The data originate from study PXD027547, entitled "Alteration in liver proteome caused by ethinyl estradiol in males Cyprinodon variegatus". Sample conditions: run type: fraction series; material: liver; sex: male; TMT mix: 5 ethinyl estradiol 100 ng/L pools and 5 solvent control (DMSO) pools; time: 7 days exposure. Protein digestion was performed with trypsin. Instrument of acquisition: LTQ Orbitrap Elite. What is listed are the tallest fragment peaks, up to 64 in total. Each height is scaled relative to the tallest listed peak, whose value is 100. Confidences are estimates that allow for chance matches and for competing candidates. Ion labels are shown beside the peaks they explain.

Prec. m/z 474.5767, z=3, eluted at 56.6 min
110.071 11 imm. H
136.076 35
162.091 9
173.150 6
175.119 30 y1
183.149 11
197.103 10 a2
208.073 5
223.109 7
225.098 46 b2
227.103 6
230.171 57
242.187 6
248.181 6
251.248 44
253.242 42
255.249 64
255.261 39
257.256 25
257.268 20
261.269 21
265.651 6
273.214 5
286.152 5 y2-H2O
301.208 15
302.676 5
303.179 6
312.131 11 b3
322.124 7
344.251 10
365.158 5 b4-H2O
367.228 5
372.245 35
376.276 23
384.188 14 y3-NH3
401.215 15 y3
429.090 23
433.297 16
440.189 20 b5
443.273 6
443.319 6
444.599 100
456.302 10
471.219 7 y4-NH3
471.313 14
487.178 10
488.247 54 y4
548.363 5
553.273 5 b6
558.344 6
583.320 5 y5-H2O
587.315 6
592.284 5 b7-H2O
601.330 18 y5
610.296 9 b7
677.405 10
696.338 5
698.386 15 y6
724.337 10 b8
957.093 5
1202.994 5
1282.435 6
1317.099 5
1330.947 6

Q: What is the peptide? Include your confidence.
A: SHSAGLGNPLSPER (firm)

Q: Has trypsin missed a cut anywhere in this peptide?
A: No missed cleavages.

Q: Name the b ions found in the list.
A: b2, b3, b5, b6, b7 and b8.

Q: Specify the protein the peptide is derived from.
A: Histidine ammonia-lyase (A0A3Q2DZE0), residues 193 to 206.

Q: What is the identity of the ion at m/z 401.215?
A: m/z 401.215 is identified as y3, representing the last 3 residues (PER), charge 1+.